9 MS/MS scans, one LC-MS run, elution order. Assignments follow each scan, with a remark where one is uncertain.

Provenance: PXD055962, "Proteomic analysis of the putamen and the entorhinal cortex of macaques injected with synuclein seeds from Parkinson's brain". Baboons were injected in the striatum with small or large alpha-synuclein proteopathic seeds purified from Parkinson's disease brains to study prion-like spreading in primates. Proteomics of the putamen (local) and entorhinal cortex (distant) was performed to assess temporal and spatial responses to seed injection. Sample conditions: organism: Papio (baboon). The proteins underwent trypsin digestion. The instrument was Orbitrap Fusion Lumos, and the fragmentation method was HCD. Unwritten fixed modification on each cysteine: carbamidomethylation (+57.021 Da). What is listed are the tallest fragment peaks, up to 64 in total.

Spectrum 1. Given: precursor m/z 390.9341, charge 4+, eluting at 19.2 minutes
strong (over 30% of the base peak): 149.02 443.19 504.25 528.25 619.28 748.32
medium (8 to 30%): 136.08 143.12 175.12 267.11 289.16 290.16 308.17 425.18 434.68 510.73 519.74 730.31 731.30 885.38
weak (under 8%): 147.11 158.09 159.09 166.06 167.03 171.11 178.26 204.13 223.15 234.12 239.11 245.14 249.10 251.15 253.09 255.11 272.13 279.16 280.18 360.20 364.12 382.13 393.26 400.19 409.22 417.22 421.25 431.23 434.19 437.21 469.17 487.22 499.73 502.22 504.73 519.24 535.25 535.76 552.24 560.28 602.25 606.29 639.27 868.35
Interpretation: YWAAHDKEEAANR (fairly confident, 90%)
Elemental formula: C68H97N21O22
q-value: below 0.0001
Protein: Contactin-1 (CNTN1, A0A096MQ08)
Order not fixed by the main ion series: Y1-W2, H5-E8
Marked peaks:
- y1+, 175.12
- y2+, 289.16
- imm Y, 136.08
- y2-NH3+, 272.13
- y4+, 431.23
- imm W, 159.09
- y1-NH3+, 158.09
- y3+, 360.20
- y11++, 606.29
- y9++ M+1, 535.76
- y5+, 560.28
- y9++, 535.25
Probable second peptide in the scan: LGIHEDSQNR (3+, m/z 390.19): b2+ 171.11, y3+ 417.22, b4+ 421.25, y4+ 504.25, y5+ 619.28, y6+ 748.32, y7+ 885.38

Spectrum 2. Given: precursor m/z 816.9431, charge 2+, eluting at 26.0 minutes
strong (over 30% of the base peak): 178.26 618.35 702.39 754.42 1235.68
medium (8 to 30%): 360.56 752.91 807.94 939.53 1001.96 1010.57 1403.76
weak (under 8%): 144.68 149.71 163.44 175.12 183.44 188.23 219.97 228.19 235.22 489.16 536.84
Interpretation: GATPAPQAGKPSPGLGAR (fairly confident, 90%)
Elemental formula: C70H117N23O22
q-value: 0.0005
Protein: Reticulon (RTN1, A0A096NVF6)
Order not fixed by the main ion series: G1-A2, P4-A5, P6-Q7, G9-K10, P11-A17
Marked peaks:
- y13++, 618.35
- y13+, 1235.68
- y15++, 702.39
- y8+, 754.42
- y10+, 939.53
- y15+, 1403.76
- precursor-H2O++, 807.94
- y16++, 752.91
- y11+, 1010.57
- y1+, 175.12

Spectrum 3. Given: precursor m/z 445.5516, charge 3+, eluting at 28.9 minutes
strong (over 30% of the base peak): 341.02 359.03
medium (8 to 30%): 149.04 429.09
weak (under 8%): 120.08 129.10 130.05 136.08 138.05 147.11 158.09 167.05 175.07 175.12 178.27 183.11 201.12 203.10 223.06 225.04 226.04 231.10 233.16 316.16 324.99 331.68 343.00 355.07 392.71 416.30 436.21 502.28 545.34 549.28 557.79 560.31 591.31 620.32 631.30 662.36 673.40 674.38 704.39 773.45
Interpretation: DSETEVEELRK (fairly confident, 90%)
Elemental formula: C54H91N15O24
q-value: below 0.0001
Protein: Oxidation resistance protein 1 (OXR1, A0A096NYI7)
Order not fixed by the main ion series: D1-E3, T4-E5, L9-R10
Marked peaks:
- y5+, 674.38
- y6+, 773.45
- a2+, 175.07
- y1-H2O+, 129.10
- y8++, 502.28
- y4+, 545.34
- y1+, 147.11
- y9-H2O++, 557.79
- y3+, 416.30

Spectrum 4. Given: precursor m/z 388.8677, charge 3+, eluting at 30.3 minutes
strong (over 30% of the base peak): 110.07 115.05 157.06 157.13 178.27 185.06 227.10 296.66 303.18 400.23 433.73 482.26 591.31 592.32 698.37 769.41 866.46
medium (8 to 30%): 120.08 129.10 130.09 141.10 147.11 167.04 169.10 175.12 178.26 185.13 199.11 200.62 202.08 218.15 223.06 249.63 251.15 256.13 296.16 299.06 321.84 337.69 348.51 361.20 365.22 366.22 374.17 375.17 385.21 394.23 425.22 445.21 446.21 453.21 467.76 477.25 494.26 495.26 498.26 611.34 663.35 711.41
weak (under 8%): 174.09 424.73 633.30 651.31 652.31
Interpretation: SNPPASIHWR (confident, 99%)
Elemental formula: C52H77N17O14
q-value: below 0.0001
Protein: Neural cell adhesion molecule 2 (NCAM2, A0A096NAB5)
Order not fixed by the main ion series: S1-N2
Marked peaks:
- y7++, 433.73
- y7+, 866.46
- y5+, 698.37
- y6+, 769.41
- imm H, 110.07
- y8++, 482.26
- b2-NH3+, 185.06
- b2+, 202.08
- y1+, 175.12
- y3+, 498.26
- y2+, 361.20
- y8+++, 321.84
- y6++, 385.21
- int. PAS, 256.13
- y3++, 249.63
- y4+, 611.34
- y7-H2O++, 424.73
- a2+, 174.09

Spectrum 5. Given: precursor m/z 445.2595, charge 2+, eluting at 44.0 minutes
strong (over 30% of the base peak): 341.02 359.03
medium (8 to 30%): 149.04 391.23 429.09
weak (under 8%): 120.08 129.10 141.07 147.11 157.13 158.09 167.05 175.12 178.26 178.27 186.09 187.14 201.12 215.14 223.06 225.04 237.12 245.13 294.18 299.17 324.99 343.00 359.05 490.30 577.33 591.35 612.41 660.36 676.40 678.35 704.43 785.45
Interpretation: NAITVPFK (fairly confident, 90%)
Elemental formula: C42H68N10O11
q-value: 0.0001
Protein: Purine rich element binding protein B (PURB, A0A8I5NBI0)
Order not fixed by the main ion series: N1-A2
Marked peaks:
- y3+, 391.23
- a2+, 158.09
- y5+, 591.35
- y6+, 704.43
- b2+, 186.09
- imm F, 120.08
- y1+, 147.11
- y1-H2O+, 129.10
- y4+, 490.30
- b3+, 299.17
- y2+, 294.18

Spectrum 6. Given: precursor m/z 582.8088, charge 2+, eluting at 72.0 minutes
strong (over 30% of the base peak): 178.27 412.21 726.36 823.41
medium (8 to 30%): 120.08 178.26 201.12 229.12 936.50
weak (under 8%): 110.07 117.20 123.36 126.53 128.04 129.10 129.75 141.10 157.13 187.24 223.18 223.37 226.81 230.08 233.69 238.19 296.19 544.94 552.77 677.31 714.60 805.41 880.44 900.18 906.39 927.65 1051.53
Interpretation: LDLPPGFMFK (fairly confident, 90%)
Elemental formula: C57H85N11O13S
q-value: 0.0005
Protein: Bridging integrator 1 (BIN1, A0A2I3N379)
Order not fixed by the main ion series: P5-K10
Marked peaks:
- y7+, 823.41
- y6+, 726.36
- y7++, 412.21
- b2+, 229.12
- a2+, 201.12
- imm F, 120.08
- y8+, 936.50
- int. PPGFMF, 677.31
- y9+, 1051.53
- y1-H2O+, 129.10

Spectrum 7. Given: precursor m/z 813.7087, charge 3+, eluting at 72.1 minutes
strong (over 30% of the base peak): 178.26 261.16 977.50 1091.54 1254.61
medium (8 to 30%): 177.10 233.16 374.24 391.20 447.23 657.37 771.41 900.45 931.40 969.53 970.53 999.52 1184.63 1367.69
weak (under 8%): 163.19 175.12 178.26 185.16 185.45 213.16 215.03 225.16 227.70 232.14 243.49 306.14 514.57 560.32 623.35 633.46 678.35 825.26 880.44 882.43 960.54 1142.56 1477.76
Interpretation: VLMEDDDLYSCVVENPISQGR (confident, 99%)
Elemental formula: C102H163N27O38S2
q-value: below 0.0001
Protein: Hepatic and glial cell adhesion molecule (HEPACAM, A0A8I5NER0)
Order not fixed by the main ion series: V1-L2, M3-L8, Y9-V12, S18-Q19
Marked peaks:
- y6+, 657.37
- y7+, 771.41
- y8+, 900.45
- y9+, 999.52
- b8+, 931.40
- y4+, 447.23
- a2+, 185.16
- b2+, 213.16
- y2+, 232.14
- y5+, 560.32
- y1+, 175.12
Probable second peptide in the scan: LFIYNPTTGEFLGR (2+, m/z 814.42): b2+ 261.16, b3+ 374.24, y6+ 678.35, y8+ 880.44, y9+ 977.50, y10+ 1091.54, y11+ 1254.61, y12+ 1367.69

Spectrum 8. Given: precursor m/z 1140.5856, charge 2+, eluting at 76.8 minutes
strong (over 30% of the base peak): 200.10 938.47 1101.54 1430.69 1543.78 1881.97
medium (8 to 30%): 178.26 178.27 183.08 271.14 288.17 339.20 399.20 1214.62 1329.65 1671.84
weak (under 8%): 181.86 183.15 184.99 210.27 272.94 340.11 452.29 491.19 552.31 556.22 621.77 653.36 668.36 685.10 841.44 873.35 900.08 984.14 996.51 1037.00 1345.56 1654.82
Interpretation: AQAQPIQLTDLYPGMTYTLR (confident, 99%)
Elemental formula: C102H162N26O31S
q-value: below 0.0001
Protein: Neurofascin (NFASC, A0A096N2T9)
Order not fixed by the main ion series: A1-Q2, P5-I6, P13-M15, Y17-R20
Marked peaks:
- y8+, 938.47
- y16+, 1881.97
- y12+, 1430.69
- y9+, 1101.54
- y13+, 1543.78
- b2+, 200.10
- y10+, 1214.62
- y14+, 1671.84
- y11+, 1329.65
- int. QPI, 339.20
- b3+, 271.14
- b2-NH3+, 183.08
- b4+, 399.20
- y17-H2O++, 996.51
- y14-NH3+, 1654.82
- int. PIQLTD, 668.36
- y4+, 552.31
- y5+, 653.36
- int. PIQL, 452.29

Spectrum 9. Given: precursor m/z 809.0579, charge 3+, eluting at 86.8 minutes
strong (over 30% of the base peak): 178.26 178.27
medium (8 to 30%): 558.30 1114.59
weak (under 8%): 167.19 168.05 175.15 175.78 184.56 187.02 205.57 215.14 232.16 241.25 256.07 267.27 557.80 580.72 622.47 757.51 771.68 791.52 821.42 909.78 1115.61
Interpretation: SQEDPYLSIYDPPVPDFAIMK (tentative, 60%)
Marked peaks:
- y10+, 1114.59
- y10++, 557.80
- y7+, 821.42